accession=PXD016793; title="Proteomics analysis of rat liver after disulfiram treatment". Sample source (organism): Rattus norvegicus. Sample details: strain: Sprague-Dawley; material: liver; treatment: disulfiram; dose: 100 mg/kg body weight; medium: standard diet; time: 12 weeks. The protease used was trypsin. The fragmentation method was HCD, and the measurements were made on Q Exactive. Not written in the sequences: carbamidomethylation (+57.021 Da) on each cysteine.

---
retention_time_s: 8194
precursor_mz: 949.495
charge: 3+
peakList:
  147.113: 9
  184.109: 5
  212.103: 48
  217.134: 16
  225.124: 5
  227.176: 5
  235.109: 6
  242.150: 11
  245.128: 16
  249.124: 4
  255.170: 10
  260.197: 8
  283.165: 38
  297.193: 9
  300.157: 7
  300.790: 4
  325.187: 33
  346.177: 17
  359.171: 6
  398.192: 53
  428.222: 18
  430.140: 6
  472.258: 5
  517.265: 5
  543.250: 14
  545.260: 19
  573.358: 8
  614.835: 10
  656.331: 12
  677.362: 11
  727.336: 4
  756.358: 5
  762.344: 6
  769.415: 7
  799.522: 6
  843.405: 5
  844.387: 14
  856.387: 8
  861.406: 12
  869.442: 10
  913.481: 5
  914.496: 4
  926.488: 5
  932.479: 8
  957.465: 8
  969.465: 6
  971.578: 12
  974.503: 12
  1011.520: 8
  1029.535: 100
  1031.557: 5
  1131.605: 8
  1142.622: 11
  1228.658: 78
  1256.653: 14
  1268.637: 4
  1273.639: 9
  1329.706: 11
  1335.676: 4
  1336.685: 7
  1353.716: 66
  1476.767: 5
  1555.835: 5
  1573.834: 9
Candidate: LQNSGFDVILADPFTPCGDLLAEILK
Certainty: very high
Modifications: only the fixed ones; Intensity explained: 31%; Backbone bonds with an ion: 14 of 25; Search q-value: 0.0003; Source protein: UDP-glucuronosyltransferase (Ugt2b34l1, F1LTB8); Position in protein: 141-166; Protein's organism: Rattus norvegicus; Neutral mass: 2845.463 Da
Annotation:
m/z 1228.658: y11
m/z 346.177: int. PFT
m/z 844.387: b8-NH3
m/z 974.503: b9
m/z 971.578: y9
m/z 861.406: b8
m/z 242.150: b2
m/z 1329.706: y12
m/z 614.835: y11^2+
m/z 147.113: y1
m/z 1273.639: b12
m/z 1573.834: y14
m/z 1131.605: y10
m/z 573.358: y5
m/z 957.465: b9-NH3
m/z 260.197: y2
m/z 300.157: int. LAD
m/z 430.140: int. PCGD
m/z 762.344: b7
m/z 799.522: y7
m/z 843.405: b8-H2O
m/z 1476.767: y13
m/z 1555.835: y14-H2O
m/z 225.124: b2-NH3